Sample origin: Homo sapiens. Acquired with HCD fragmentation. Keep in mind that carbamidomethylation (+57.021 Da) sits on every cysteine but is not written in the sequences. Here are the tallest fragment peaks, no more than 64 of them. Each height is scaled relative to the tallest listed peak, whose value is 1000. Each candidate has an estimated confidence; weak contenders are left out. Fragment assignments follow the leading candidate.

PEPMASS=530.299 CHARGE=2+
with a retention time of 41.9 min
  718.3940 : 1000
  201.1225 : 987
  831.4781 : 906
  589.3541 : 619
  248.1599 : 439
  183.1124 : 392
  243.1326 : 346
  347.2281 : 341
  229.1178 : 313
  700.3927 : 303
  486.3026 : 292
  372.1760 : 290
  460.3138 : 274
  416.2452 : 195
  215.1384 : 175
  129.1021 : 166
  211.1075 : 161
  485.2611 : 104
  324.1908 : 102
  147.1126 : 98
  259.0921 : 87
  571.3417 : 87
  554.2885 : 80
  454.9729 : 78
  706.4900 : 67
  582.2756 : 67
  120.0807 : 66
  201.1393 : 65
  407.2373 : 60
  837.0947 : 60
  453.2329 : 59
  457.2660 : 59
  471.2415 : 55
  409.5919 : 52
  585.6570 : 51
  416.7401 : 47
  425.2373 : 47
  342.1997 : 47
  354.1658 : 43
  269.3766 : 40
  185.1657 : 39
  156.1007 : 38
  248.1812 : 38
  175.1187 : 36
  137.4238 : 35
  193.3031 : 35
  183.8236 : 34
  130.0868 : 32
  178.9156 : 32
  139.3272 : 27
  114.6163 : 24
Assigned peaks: [(147.1126, "y1 +K"), (248.1599, "y2 +T"), (347.2281, "y3 +V"), (460.3138, "y4 +I"), (589.3541, "y5 +E"), (718.3940, "y6 +E"), (831.4781, "y7 +L"), (416.2452, "y7 2+"), (229.1178, "b2 +EV"), (342.1997, "b3 +L"), (471.2415, "b4 +E"), (129.1021, "y1-H2O"), (130.0868, "y1-NH3"), (571.3417, "y5-H2O"), (700.3927, "y6-H2O"), (407.2373, "y7-H2O 2+"), (457.2660, "y8-NH3 2+"), (211.1075, "b2-H2O"), (324.1908, "b3-H2O"), (453.2329, "b4-H2O"), (582.2756, "b5-H2O"), (201.1225, "a2"), (215.1384, "int(LE-CO)"), (243.1326, "int(LE)"), (259.0921, "int(EE)"), (354.1658, "int(LEE-H2O)"), (372.1760, "int(LEE)"), (485.2611, "int(LEEI)")]
Candidate sequences:
1) EVLEEIVTK (0.99)
PTMs: none; Source protein: ADP-ribosylation factor-like protein 6-interacting protein 4 (ARL6IP4, Q66PJ3); Taxon: Homo sapiens; Neutral mass: 1058.583 Da; Order taken from the database: E1-V2